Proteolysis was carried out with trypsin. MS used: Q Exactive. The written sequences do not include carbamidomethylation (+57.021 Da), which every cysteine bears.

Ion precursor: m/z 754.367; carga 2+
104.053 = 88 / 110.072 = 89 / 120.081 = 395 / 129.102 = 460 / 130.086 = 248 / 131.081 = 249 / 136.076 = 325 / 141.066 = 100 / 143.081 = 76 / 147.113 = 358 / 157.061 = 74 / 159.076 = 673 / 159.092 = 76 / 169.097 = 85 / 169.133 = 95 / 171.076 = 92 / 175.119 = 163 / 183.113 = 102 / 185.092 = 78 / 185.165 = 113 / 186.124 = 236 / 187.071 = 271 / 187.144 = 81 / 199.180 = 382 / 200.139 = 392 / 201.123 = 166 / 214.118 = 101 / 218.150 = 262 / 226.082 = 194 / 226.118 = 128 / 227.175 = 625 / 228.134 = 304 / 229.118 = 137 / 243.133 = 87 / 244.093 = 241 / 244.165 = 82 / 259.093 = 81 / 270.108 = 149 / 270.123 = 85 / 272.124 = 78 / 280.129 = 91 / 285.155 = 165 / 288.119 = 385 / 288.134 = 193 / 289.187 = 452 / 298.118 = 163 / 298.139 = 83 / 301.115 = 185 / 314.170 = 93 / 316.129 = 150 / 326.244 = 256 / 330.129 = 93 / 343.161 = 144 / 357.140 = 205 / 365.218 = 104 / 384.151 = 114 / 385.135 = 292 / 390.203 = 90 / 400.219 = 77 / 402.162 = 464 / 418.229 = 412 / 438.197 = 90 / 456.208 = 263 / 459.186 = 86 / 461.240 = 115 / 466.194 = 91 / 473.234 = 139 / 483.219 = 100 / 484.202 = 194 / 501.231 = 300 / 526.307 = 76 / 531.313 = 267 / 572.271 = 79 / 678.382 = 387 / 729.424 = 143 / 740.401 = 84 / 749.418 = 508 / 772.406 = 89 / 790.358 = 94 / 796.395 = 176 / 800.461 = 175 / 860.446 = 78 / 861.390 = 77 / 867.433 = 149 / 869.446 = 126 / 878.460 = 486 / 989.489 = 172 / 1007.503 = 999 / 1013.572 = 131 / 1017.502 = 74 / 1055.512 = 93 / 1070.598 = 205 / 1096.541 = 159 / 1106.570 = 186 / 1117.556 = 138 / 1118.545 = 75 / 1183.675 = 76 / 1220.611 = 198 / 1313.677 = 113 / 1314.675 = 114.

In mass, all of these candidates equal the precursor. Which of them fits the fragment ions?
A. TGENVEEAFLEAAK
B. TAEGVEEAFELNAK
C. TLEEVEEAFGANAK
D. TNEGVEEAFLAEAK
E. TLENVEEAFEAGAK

Option A. Matched b and y fragment ions: 15 for A, 3 for B, 2 for C, 11 for D and 2 for E.

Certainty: 99%
Peaks accounted for: y9 (1007.503), b2 (159.076), y7 (749.418), y8 (878.460), b4 (402.162), y1-H2O (129.102), y3 (289.187), y4 (418.229), imm(F) (120.081), y2-H2O (200.139), y6 (678.382), b3 (288.119), y1 (147.113), b5 (501.231), b4-NH3 (385.135), internal GE (187.071), y5 (531.313), y2 (218.150), a2 (131.081), y1-NH3 (130.086), internal EN (244.093), internal NV-CO (186.124), y11 (1220.611), internal EN-H2O (226.082), b5-NH3 (484.202), y10 (1106.570), internal GEN (301.115), y9-H2O (989.489), y2-NH3 (201.123), b3-H2O (270.108), internal ENV (343.161), a5 (473.234), internal VE (229.118), internal EAFL (461.240), b4-H2O (384.151), internal NV (214.118), b2-H2O (141.066), b5-H2O (483.219), internal EEA (330.129), internal LEA (314.170), internal FLE (390.203), internal LE (243.133), internal EE (259.093), internal EAA (272.124), y8-H2O (860.446), y4-H2O (400.219), internal AA (143.081)